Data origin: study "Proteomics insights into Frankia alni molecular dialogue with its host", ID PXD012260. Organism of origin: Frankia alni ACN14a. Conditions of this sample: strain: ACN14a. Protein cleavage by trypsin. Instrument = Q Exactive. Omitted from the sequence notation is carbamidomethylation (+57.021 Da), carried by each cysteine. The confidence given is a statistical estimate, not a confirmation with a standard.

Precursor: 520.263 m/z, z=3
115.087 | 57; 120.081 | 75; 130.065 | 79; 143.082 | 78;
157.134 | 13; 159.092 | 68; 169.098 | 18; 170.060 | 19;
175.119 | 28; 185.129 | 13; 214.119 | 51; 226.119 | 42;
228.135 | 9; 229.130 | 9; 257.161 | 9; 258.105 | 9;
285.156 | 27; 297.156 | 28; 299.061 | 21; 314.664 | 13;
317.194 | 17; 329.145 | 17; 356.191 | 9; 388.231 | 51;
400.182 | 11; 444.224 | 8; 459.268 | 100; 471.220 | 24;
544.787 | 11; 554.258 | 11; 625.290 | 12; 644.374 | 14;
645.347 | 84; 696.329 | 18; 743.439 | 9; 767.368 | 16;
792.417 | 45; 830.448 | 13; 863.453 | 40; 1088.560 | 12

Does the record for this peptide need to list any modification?
No, there is none to report.

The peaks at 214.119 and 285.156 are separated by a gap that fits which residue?
Spacing 71.037 -> alanine (A), residue mass 71.037.

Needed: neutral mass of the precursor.
Using (m/z − 1.00728) × 3, the mass is 1557.767 Da.

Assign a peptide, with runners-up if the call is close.
AAAAADPQAFWAAAAR
Confidence: 99%

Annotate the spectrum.
y1: 175.119
y3: 317.194
y4: 388.231
y5: 459.268
y6: 645.347
y7: 792.417
y8: 863.453
y10: 1088.560
y10++: 544.787
b2: 143.082
b3: 214.119
b4: 285.156
b5: 356.191
b6: 471.220
b8: 696.329
b9: 767.368
y2-NH3: 229.130
y6-NH3++: 314.664
a2: 115.087
a4: 257.161
int PQ: 226.119
int PQA: 297.156
int AAAD: 329.145
int PQAF: 444.224
F immonium: 120.081
W immonium: 159.092

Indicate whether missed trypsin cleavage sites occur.
Count: 0.

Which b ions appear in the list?
b2, b3, b4, b5, b6, b8 and b9.

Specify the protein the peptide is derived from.
Acetate--CoA ligase (acs, Q0RDF8), residues 71 to 86.

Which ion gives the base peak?
The peak at m/z 459.268 is the ion y5, which here means the last 5 residues (AAAAR), charge 1+.